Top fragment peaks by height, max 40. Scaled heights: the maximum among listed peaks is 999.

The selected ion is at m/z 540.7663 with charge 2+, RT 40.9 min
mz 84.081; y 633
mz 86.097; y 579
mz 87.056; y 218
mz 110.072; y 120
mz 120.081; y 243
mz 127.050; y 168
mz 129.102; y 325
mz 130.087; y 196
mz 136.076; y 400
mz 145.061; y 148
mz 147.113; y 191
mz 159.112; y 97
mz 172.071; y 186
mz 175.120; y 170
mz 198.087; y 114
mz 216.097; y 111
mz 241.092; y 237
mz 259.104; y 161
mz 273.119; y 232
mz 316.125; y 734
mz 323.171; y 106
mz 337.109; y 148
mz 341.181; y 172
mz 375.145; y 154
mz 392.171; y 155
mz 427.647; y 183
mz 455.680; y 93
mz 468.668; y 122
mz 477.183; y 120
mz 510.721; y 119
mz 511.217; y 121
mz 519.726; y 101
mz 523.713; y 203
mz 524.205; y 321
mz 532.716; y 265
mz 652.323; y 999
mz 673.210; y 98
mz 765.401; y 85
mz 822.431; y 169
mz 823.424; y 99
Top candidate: [Carbamyl]-TNGILFC[Carbamidomethyl]GR (very high, 99%)
Elemental formula: C45H73N15O14S
Calculated mass: 1079.5182 Da
Backbone bonds with an ion: 6 of 8
Neutral mass: 1079.518 Da
Matched peaks:
ion	m/z
imm. L/I	86.097
imm. N	87.056
imm. F	120.081
b(1)	145.061
int(NG)	172.071
y(1)	175.120
b(2)-18	241.092
b(2)	259.104
b(3)	316.125
y(3)-17	375.145
y(3)	392.171
y(5)	652.323
y(6)	765.401
y(7)	822.431

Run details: The biological material was derived from Homo sapiens. Protease: trypsin. Fragmentation method: HCD.